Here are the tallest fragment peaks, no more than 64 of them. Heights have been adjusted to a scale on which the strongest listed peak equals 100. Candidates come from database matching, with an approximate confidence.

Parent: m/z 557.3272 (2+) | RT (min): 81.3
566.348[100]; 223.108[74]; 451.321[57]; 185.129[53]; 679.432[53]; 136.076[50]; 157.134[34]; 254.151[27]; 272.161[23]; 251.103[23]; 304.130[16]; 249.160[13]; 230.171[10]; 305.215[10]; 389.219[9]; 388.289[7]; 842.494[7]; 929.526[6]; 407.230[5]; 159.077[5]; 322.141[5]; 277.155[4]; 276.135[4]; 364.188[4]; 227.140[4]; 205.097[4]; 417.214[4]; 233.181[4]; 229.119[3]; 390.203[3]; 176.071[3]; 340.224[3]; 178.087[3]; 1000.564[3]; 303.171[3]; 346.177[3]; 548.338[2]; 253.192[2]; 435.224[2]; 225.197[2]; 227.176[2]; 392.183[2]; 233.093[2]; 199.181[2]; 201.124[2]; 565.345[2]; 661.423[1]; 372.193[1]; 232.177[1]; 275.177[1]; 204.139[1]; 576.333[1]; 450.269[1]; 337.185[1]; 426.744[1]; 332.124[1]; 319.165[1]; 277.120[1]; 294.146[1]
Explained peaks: 451.321 -> y1 +K(+304.21) | 566.348 -> y2 +D | 679.432 -> y3 +L | 842.494 -> y4 +Y | 929.526 -> y5 +S | 1000.564 -> y6 +A | 185.129 -> b2 +LA | 272.161 -> b3 +S | 435.224 -> b4 +Y | 548.338 -> y2-H2O | 661.423 -> y3-H2O | 254.151 -> b3-H2O | 417.214 -> b4-H2O | 157.134 -> a2 | 407.230 -> a4 | 159.077 -> int(AS) | 201.124 -> int(LD-CO) | 223.108 -> int(SY-CO) | 229.119 -> int(LD) | 233.093 -> int(SY-H2O) | 249.160 -> int(YL-CO) | 251.103 -> int(SY) | 277.155 -> int(YL) | 304.130 -> int(ASY-H2O) | 322.141 -> int(ASY) | 346.177 -> int(SYL-H2O) | 364.188 -> int(SYL) | 392.183 -> int(YLD) | 136.076 -> imm(Y) | 305.215 -> tag ion
What it could be:
* LASYLDK(+304.21): 99%
Modified residues: a TMTpro tag on K7
Molecular formula: C45[13C]7H85N9[15N]2O15
Error: -0.3 ppm
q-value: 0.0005
Neutral mass: 1112.640 Da

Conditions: The sample was taken from Mus musculus. Experimental condition: strain: Ts65Dn x B6C3F1 offspring; material: cerebral cortex synaptic fraction; extract: Triton-insoluble synaptic fraction. The peptides result from digestion with trypsin. The mass spectrometer was Orbitrap Fusion.